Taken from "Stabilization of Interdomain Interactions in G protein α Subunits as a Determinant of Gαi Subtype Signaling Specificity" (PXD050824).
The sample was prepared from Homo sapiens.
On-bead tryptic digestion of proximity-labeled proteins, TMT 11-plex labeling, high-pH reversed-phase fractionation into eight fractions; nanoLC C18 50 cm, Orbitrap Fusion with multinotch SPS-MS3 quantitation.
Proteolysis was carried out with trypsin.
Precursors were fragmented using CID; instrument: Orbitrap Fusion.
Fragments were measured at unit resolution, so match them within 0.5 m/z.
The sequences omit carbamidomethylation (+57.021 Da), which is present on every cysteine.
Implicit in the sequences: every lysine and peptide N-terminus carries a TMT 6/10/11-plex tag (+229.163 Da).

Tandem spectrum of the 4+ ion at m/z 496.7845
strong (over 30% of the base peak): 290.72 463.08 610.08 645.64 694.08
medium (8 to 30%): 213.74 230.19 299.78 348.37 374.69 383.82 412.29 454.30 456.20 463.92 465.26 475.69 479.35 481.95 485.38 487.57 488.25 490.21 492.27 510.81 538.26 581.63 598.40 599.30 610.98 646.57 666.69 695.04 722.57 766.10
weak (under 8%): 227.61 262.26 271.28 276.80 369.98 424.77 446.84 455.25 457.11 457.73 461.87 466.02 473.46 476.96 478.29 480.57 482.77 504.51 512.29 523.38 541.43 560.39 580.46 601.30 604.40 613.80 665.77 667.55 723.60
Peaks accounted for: 538.26 = y7^2+, 581.63 = y8^2+ +S, 610.08 = y9^2+ +G, 645.64 = y10^2+ +A, 694.08 = y11^2+ +P, 463.08 = y11^3+, 722.57 = y12^2+ +G, 766.10 = y13^2+ +S, 454.30 = b2 +SH, 541.43 = b3 +S, 598.40 = b4 +G, 299.78 = b4^2+, 348.37 = b5^2+ +P, 383.82 = b6^2+ +A, 412.29 = b7^2+ +G, 523.38 = b3-H2O, 456.20 = y4 or b8^2+, 455.25 = b2 13C, 599.30 = b4 13C
What it could be: {"SHSGPAGSFNKPAIR": "99%"}
Modified residues: only the fixed ones
Theoretical neutral mass: 1983.1056 Da
Mass error: +1.7 ppm
Explained intensity: 53%
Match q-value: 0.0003
Protein match: ERBB receptor feedback inhibitor 1 (ERRFI1, Q9UJM3)